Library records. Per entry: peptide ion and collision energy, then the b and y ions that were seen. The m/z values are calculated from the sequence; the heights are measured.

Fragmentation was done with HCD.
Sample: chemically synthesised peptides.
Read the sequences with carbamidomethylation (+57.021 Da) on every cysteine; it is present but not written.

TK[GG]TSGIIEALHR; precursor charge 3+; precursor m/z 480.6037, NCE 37
{156.59, 40} <y2²⁺>
{175.12, 380} <y1>
{213.13, 30} <y3²⁺>
{248.65, 50} <y4²⁺>
{295.15, 120} <b5²⁺>
{312.18, 230} <y2>
{313.17, 50} <y5²⁺>
{344.19, 90} <b2>
{369.72, 30} <y6²⁺>
{408.23, 40} <b7²⁺>
{425.26, 250} <y3>
{445.24, 70} <b3>
{454.77, 10} <y8²⁺>
{496.30, 640} <y4>
{532.27, 20} <b4>
{548.81, 10} <y10²⁺>
{589.29, 220} <b5>
{625.34, 1000} <y5>
{702.38, 310} <b6>
{738.43, 390} <y6>
{815.46, 50} <b7>
{851.51, 10} <y7>
{908.53, 50} <y8>
{995.56, 40} <y9>
{1096.61, 20} <y10>

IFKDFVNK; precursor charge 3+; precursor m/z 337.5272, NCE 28
{147.11, 290} <y1>
{261.16, 640} <b2>
{360.22, 200} <y3>
{375.71, 270} <b6²⁺>
{449.25, 400} <y7²⁺>
{507.29, 210} <y4>
{622.32, 1000} <y5>
{651.35, 30} <b5>
{750.42, 370} <b6>

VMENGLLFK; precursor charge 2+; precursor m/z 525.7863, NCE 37
{147.11, 550} <y1>
{231.12, 310} <b2>
{294.18, 1000} <y2>
{360.16, 20} <b3>
{407.27, 650} <y3>
{520.35, 110} <y4>
{577.37, 270} <y5>
{691.41, 410} <y6>
{820.46, 660} <y7>
{951.50, 360} <y8>

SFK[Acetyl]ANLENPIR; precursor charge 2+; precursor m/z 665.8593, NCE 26
{175.12, 80} <y1>
{235.11, 70} <b2>
{288.20, 20} <y2>
{385.26, 330} <y3>
{405.21, 560} <b3>
{476.25, 140} <b4>
{499.30, 240} <y4>
{548.81, 520} <y9²⁺>
{590.29, 40} <b5>
{622.34, 40} <y10²⁺>
{628.34, 410} <y5>
{703.38, 80} <b6>
{741.43, 240} <y6>
{832.42, 40} <b7>
{855.47, 650} <y7>
{926.51, 1000} <y8>
{946.46, 30} <b8>
{1096.61, 250} <y9>

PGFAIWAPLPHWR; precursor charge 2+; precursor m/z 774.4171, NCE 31
{155.08, 150} <b2>
{175.12, 120} <y1>
{302.15, 320} <b3>
{361.20, 50} <y2>
{373.19, 820} <b4>
{403.23, 20} <y6²⁺>
{486.27, 300} <b5>
{588.33, 20} <y9²⁺>
{595.31, 210} <y4>
{672.35, 130} <b6>
{697.38, 20} <y11²⁺>
{708.39, 20} <y5>
{743.39, 200} <b7>
{805.45, 970} <y6>
{840.44, 20} <b8>
{876.48, 600} <y7>
{953.52, 30} <b9>
{1062.56, 1000} <y8>
{1175.65, 270} <y9>
{1187.64, 20} <b11>
{1246.68, 120} <y10>
{1393.75, 20} <y11>

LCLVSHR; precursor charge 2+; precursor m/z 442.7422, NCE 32
{175.12, 200} <y1>
{274.12, 410} <b2>
{306.18, 20} <y5²⁺>
{312.18, 60} <y2>
{386.20, 170} <y6²⁺>
{387.21, 60} <b3>
{399.21, 360} <y3>
{498.28, 590} <y4>
{611.36, 1000} <y5>
{771.39, 400} <y6>

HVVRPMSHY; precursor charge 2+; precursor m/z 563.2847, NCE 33
{182.08, 120} <y1>
{237.13, 580} <b2>
{319.14, 290} <y2>
{336.20, 80} <b3>
{404.22, 120} <b7²⁺>
{406.17, 90} <y3>
{472.75, 510} <b8²⁺>
{634.27, 130} <y5>
{720.40, 180} <b6>
{807.43, 510} <b7>
{889.43, 1000} <y7>
{944.49, 150} <b8>
{988.50, 710} <y8>

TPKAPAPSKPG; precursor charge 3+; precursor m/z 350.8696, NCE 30
{173.09, 440} <y2>
{199.11, 50} <b2>
{199.62, 20} <b4²⁺>
{243.14, 540} <y5²⁺>
{248.15, 320} <b5²⁺>
{283.67, 20} <b6²⁺>
{301.19, 150} <y3>
{327.20, 90} <b3>
{388.22, 190} <y4>
{398.24, 1000} <b4>
{485.27, 430} <y5>
{495.29, 60} <b5>
{556.31, 20} <y6>
{566.33, 110} <b6>
{653.36, 30} <y7>
{724.40, 20} <y8>